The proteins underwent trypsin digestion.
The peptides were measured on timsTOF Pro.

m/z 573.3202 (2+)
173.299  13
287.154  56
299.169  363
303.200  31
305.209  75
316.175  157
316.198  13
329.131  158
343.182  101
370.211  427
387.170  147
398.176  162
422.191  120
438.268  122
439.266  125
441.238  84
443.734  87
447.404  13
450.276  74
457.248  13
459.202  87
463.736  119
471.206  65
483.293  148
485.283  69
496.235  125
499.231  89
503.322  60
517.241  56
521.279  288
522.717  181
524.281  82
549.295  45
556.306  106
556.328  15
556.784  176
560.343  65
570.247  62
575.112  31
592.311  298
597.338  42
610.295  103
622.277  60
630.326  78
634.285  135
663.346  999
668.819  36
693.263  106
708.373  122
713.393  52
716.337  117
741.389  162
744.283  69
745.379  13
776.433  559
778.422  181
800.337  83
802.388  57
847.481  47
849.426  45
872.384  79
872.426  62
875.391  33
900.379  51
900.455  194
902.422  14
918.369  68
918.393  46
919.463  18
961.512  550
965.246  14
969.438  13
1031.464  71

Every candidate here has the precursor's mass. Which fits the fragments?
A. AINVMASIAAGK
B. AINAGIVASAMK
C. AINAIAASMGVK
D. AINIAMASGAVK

Answer: C

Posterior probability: 0.99
Ions assigned: 303.200 y3 | 521.279 y5 | 592.311 y6 | 663.346 y7 | 776.433 y8 | 847.481 y9 | 961.512 y10 | 299.169 b3 | 370.211 b4 | 483.293 b5 | 900.455 b10